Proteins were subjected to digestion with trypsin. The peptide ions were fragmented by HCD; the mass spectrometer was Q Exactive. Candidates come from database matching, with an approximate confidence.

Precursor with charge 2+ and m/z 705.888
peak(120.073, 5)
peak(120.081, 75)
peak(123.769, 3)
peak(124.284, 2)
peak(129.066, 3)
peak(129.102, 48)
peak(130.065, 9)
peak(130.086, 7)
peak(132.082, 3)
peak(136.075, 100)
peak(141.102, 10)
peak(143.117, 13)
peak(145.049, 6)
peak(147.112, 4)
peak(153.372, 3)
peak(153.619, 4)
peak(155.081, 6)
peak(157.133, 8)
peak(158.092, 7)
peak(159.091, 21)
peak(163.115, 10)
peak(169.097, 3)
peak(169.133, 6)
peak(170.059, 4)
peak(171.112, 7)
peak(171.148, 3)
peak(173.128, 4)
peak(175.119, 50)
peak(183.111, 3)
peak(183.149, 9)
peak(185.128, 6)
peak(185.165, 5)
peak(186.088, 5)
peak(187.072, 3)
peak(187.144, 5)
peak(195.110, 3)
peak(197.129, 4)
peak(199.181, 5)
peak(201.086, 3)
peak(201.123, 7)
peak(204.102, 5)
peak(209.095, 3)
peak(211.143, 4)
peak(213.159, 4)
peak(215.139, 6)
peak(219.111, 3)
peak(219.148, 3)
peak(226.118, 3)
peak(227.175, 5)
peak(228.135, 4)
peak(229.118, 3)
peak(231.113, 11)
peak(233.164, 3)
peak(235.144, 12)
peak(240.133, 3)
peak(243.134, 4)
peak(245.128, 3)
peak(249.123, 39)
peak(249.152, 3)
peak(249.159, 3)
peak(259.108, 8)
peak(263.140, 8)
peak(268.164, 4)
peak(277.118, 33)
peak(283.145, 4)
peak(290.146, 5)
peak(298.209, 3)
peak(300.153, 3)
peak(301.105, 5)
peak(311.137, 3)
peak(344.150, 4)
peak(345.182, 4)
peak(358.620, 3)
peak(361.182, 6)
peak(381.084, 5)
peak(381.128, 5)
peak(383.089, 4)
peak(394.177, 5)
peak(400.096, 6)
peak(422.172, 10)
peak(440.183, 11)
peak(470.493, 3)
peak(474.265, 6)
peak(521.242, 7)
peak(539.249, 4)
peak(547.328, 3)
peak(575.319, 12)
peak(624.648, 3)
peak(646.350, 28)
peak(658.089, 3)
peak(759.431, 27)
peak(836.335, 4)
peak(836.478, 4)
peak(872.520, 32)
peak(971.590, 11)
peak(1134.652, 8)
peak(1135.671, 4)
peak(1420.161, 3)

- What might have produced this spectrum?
  EFYVLLATLADR 0.99

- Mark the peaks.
  120.081  immonium F
136.075  immonium Y
157.133  int(LA-CO)
158.092  y1-NH3
175.119  y1
185.128  int(LA)
185.165  int(VL-CO)
187.072  int(AD)
187.144  int(TL-CO)
197.129  int(TL-H2O)
199.181  int(LL-CO)
213.159  int(VL)
215.139  int(TL)
227.175  int(LL)
235.144  int(YV-CO)
249.123  a2
259.108  b2-H2O
263.140  int(YV)
277.118  b2
283.145  int(FY-CO)
290.146  y2
300.153  int(LAD)
311.137  int(FY)
361.182  y3
422.172  b3-H2O
440.183  b3
474.265  y4
521.242  b4-H2O
539.249  b4
575.319  y5
646.350  y6
759.431  y7
872.520  y8
971.590  y9
1134.652  y10

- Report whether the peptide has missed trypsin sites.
  No site was missed.

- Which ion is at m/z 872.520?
  The peak at m/z 872.520 belongs to y8, i.e. the last 8 residues (LLATLADR), charge 1+.

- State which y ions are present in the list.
  y1, y2, y3, y4, y5, y6, y7, y8, y9 and y10.